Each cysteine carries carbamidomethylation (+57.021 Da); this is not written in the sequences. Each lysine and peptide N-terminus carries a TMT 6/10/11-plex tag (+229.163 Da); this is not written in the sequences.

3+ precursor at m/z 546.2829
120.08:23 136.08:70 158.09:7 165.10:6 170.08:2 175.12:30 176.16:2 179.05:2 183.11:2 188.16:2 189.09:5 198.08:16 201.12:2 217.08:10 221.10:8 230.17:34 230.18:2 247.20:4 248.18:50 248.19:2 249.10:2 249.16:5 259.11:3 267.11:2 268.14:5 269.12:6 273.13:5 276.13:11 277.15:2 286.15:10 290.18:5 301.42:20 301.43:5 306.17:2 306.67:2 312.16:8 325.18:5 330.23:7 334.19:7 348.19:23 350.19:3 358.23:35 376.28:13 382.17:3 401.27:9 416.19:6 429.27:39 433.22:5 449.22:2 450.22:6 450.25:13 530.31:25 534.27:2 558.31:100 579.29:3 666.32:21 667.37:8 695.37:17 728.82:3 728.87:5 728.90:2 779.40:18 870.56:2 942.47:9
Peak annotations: 175.12 (y1) | 450.25 (y3) | 579.29 (y4) | 666.32 (y5) | 779.40 (y6) | 942.47 (y7) | 358.23 (b1) | 429.27 (b2) | 558.31 (b3) | 695.37 (b4) | 348.19 (b4(2+)) | 158.09 (y1-NH3) | 286.15 (y2-NH3) | 433.22 (y3-NH3) | 330.23 (a1) | 401.27 (a2) | 530.31 (a3) | 667.37 (a4) | 183.11 (LS-H2O internal) | 189.09 (SE-CO internal) | 201.12 (LS internal) | 217.08 (SE internal) | 249.10 (EH-H2O internal) | 249.16 (YL-CO internal) | 267.11 (EH internal) | 276.13 (FQ internal) | 277.15 (YL internal) | 120.08 (immonium F) | 136.08 (immonium Y) | 230.17 (intact tag)
Sequences that fit:
1. QAEHYLSEFQR [high, 99%]
Modified residues: only the fixed ones
Precursor error: +3.7 ppm
Intensity explained: 72%
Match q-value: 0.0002
Taxon: Mus musculus
Stretches of unproven order: F9-Q10

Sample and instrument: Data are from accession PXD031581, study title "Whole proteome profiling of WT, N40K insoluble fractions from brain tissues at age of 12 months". Organism(s): Mus musculus. Recorded for this sample: run type: fraction series; material: hippocampus; time: 12 months of age; extract: RIPA-insoluble fraction (8 M urea, 2% SDS); tmt mix: wild type and N40K transgenic; fraction: 36. Peptides were produced with trypsin as the protease. The spectra come from Q Exactive HF, and fragmentation was by HCD.